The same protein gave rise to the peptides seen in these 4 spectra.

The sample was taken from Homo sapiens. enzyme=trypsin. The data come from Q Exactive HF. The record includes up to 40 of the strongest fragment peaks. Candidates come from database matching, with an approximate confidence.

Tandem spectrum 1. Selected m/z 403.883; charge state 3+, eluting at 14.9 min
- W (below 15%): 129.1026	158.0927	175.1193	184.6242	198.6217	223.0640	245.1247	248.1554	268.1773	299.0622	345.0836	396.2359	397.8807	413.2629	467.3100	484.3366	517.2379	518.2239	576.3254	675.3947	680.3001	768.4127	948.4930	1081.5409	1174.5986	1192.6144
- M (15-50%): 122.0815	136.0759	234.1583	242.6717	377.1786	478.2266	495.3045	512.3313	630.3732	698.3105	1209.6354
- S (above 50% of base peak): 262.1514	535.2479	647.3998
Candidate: KRQVYGTDSR
Confidence: 99%
Annotation:
- y5, 535.2479
- a5, 647.3998
- y2, 262.1514
- p, 1209.6354
- imm Y, 136.0759
- y6, 698.3105
- b4-NH3, 495.3045
- b4, 512.3313
- y4, 478.2266
- y3, 377.1786
- a4, 484.3366
- b8, 948.4930
- b3-NH3, 396.2359
- y9, 1081.5409
- y6-H2O, 680.3001
- y5-H2O, 517.2379
- b5, 675.3947
- y1, 175.1193
- b2-NH3, 268.1773
- b3, 413.2629
- b4-NH3++, 248.1554
- p-H2O+++, 397.8807
- y2-NH3, 245.1247
- b3-NH3++, 198.6217
- y5-NH3, 518.2239
- y1-NH3, 158.0927

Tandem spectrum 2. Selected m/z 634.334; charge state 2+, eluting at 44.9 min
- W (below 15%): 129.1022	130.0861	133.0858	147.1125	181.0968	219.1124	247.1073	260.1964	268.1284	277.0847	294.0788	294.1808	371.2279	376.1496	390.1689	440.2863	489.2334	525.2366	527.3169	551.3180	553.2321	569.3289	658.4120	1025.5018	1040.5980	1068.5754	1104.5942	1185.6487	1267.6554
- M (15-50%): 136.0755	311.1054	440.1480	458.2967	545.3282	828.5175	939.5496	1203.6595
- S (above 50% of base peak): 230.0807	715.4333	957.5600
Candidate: YM(ox)ELGISPTIK
Confidence: 99%
Annotation:
- y9, 957.5600
- y7, 715.4333
- y8, 828.5175
- b2, 311.1054
- b3, 440.1480
- y5, 545.3282
- y4, 458.2967
- imm Y, 136.0755
- y9-H2O, 939.5496
- b2-CH4SO, 247.1073
- y10-CH4SO, 1040.5980
- y10, 1104.5942
- y6, 658.4120
- b3-CH4SO, 376.1496
- int(M(ox)E), 277.0847
- int(M(ox)EL), 390.1689
- y1, 147.1125
- b4, 553.2321
- y2, 260.1964
- p, 1267.6554
- y4-H2O, 440.2863
- int(LGIS), 371.2279
- a4, 525.2366
- b4-CH4SO, 489.2334
- y5-H2O, 527.3169
- y1-H2O, 129.1022
- y1-NH3, 130.0861

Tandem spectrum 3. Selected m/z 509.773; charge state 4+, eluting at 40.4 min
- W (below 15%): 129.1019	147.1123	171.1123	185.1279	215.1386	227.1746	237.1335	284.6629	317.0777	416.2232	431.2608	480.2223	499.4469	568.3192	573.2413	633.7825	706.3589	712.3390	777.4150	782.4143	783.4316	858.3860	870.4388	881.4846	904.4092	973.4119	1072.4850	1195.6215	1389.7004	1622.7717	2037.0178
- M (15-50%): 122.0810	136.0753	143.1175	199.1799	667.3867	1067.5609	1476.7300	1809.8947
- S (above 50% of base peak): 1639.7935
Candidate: IIAVYSGHQWVDVHGVQK
Confidence: 99%
Annotation:
- y14, 1639.7935
- a2, 199.1799
- int(AV-CO), 143.1175
- y13, 1476.7300
- y16, 1809.8947
- imm Y, 136.0753
- y9, 1067.5609
- y6, 667.3867
- y4, 431.2608
- b2, 227.1746
- y5, 568.3192
- int(AV), 171.1123
- y12, 1389.7004
- y7, 782.4143
- y8, 881.4846
- y10, 1195.6215
- y1-H2O, 129.1019
- y14-NH3, 1622.7717
- int(VH), 237.1335
- y1, 147.1123
- y5++, 284.6629
- int(IA), 185.1279

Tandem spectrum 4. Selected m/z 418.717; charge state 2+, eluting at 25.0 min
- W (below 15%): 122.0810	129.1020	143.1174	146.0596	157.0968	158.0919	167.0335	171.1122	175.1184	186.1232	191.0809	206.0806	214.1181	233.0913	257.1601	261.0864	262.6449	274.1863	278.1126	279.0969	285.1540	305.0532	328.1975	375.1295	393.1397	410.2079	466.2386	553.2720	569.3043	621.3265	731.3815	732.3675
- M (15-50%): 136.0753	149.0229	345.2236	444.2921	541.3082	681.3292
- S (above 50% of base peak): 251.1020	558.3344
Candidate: DYNVAVR
Confidence: 99%
Annotation:
- y5, 558.3344
- a2, 251.1020
- y3, 345.2236
- y4, 444.2921
- y5-NH3, 541.3082
- imm Y, 136.0753
- y1, 175.1184
- b2, 279.0969
- y2, 274.1863
- b3, 393.1397
- int(NV), 214.1181
- y2-NH3, 257.1601
- int(NV-CO), 186.1232
- y3-NH3, 328.1975
- int(NVA), 285.1540
- int(YN), 278.1126
- y1-NH3, 158.0919
- b3-H2O, 375.1295
- int(VA), 171.1122
- int(VA-CO), 143.1174
- b2-H2O, 261.0864

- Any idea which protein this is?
  Inactive serine protease 35 (PRSS35, Q8N3Z0).

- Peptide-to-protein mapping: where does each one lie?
  KRQVYGTDSR (121-130), YMELGISPTIK (290-300), IIAVYSGHQWVDVHGVQK (366-383), DYNVAVR (384-390).

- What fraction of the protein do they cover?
  46 of 413 amino acid residues (11%).